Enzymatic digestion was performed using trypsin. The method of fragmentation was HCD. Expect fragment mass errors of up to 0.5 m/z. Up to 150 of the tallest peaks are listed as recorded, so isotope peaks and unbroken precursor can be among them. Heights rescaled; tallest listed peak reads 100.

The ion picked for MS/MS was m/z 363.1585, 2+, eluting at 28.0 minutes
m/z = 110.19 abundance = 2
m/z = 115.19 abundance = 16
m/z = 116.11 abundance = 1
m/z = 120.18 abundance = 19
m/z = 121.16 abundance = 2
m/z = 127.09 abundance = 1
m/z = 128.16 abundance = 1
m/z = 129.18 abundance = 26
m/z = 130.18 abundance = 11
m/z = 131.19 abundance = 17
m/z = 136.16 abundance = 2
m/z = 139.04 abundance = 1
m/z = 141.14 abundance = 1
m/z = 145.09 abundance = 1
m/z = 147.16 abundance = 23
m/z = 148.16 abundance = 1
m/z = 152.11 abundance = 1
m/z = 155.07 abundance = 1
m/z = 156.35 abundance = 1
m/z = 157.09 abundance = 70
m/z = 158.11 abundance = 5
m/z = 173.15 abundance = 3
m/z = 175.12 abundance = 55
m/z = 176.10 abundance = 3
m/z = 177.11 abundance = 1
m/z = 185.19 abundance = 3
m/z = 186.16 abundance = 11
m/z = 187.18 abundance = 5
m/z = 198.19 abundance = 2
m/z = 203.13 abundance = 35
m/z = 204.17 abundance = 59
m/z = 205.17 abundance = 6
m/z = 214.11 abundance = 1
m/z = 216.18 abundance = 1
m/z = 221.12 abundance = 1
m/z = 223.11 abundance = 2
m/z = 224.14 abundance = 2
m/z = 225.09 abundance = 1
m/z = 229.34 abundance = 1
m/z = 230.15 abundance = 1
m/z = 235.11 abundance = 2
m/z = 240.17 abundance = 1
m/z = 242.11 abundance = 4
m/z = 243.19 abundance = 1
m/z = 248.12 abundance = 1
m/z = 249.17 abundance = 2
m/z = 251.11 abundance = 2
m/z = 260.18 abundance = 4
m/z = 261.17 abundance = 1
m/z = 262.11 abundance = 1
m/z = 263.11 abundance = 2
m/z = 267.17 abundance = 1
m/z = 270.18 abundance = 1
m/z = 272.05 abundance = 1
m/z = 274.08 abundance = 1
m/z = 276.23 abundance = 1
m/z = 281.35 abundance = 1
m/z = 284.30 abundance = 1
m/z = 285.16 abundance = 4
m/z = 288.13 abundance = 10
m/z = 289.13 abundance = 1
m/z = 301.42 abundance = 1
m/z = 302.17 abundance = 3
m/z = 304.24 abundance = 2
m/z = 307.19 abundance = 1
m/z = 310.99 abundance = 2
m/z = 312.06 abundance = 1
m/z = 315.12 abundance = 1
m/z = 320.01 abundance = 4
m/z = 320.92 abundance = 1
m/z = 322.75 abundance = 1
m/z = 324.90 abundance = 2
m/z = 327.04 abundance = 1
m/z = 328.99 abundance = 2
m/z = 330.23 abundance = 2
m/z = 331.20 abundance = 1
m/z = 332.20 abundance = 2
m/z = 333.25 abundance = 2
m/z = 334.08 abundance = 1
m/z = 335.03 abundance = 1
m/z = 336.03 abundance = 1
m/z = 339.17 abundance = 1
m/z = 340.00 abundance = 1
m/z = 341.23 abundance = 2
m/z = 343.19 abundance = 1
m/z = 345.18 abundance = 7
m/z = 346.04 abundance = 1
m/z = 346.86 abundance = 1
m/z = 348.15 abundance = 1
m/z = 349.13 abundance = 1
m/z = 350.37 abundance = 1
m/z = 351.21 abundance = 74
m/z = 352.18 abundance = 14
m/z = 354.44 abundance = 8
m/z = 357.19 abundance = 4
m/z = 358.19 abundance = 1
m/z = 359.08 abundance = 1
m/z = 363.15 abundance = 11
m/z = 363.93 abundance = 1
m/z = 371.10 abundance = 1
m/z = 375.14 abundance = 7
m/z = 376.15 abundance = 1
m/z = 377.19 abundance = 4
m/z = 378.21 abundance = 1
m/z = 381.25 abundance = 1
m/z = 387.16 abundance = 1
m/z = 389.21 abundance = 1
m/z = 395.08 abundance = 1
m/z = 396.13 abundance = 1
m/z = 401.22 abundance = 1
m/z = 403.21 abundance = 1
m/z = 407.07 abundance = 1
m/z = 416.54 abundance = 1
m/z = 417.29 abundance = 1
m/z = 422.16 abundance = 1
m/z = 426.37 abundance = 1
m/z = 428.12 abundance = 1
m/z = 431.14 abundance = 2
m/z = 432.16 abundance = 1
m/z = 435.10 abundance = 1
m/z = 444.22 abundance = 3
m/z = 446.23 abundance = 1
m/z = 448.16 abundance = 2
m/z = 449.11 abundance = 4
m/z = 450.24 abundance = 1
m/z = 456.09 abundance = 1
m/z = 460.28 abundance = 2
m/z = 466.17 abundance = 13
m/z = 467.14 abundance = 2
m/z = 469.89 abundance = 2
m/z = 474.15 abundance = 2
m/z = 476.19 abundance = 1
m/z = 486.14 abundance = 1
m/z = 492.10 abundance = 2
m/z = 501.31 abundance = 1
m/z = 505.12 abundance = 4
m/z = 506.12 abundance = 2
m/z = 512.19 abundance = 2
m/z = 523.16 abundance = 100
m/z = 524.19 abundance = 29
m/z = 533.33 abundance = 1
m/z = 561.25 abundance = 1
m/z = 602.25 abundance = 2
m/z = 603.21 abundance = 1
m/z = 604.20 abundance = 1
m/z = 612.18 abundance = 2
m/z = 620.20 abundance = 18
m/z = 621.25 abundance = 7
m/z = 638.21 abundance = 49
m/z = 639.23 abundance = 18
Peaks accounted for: 523.16 y5, 351.21 y3, 204.17 y2, 175.12 a2, 638.21 y6, 203.13 b2, 524.19 y5 M+1, 129.18 y1-H2O, 147.16 y1, 120.18 F immonium, 620.20 y6-H2O, 639.23 y6 M+1, 352.18 y3 M+1, 466.17 y4, 186.16 y2-H2O, 375.14 b4, 260.18 b3, 242.11 b3-H2O, 357.19 b4-H2O, 185.19 b2-H2O, 448.16 y4-H2O, 333.25 y3-H2O, 467.14 y4 M+1, 376.15 b4 M+1
Call: SDGDFGK
Reliability: firm, 99%
Modifications: none | Molecular formula: C30H44N8O13 | Precursor error: -0.5 ppm | Bond coverage: 6 of 6 | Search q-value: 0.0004 | Order not fixed by the main ion series: none